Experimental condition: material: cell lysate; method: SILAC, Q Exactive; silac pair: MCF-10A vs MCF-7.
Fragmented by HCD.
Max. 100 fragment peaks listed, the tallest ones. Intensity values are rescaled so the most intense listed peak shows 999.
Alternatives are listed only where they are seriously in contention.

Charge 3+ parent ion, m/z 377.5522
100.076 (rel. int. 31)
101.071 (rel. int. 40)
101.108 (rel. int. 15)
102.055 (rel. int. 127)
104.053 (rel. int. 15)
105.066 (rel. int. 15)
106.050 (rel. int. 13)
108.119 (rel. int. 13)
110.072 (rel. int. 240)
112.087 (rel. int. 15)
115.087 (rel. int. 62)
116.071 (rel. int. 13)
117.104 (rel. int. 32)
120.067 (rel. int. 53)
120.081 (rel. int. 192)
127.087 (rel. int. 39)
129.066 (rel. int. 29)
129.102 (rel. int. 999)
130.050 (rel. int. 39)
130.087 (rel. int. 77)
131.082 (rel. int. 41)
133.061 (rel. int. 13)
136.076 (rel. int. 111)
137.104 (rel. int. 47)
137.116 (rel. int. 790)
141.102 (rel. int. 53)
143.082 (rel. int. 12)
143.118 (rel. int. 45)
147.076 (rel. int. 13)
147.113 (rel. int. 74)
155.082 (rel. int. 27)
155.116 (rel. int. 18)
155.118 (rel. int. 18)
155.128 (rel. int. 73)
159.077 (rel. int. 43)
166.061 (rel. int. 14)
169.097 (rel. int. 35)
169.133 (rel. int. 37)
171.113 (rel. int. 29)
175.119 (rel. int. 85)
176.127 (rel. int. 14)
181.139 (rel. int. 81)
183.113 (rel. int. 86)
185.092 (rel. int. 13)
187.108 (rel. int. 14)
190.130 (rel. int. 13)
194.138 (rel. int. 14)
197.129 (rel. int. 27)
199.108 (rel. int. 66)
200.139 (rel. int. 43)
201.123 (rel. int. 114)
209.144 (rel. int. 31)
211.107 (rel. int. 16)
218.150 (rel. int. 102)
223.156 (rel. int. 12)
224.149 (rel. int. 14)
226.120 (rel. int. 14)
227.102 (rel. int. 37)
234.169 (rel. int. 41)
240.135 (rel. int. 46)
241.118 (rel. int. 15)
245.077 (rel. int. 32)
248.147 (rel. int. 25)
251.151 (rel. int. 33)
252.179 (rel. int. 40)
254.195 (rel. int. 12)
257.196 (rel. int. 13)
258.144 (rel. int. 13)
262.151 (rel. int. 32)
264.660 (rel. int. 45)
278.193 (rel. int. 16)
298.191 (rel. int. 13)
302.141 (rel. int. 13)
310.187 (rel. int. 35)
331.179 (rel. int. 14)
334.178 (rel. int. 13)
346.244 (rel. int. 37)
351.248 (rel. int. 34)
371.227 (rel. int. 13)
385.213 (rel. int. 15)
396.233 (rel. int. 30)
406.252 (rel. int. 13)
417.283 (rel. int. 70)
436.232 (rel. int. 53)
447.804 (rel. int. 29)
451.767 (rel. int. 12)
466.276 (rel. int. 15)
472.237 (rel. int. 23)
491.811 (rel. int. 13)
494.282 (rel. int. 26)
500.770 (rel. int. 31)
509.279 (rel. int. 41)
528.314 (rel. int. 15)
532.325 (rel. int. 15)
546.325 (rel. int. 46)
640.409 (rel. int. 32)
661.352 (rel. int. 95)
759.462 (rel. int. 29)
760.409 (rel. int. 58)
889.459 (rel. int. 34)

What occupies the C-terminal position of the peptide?
Lysine (K).

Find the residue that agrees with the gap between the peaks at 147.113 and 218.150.
A difference of 71.037 is observed; it matches alanine (A), residue mass 71.037.

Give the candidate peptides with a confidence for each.
IKEVDEAKAK, 0.99

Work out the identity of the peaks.
y1-18: 129.10
immonium E: 102.06
y2-17: 201.12
y2: 218.15
y6: 661.35
y1-17: 130.09
y1: 147.11
y4: 417.28
y7: 760.41
y8-18^2: 436.23
y5: 546.33
y5-18^2: 264.66
y2-18: 200.14
y9^2: 509.28
y3: 346.24
y8: 889.46
y4^2: 209.14
y9-17^2: 500.77
y5-18: 528.31
immonium K: 101.11
y6^2: 331.18
b3: 371.23

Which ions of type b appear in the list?
b3.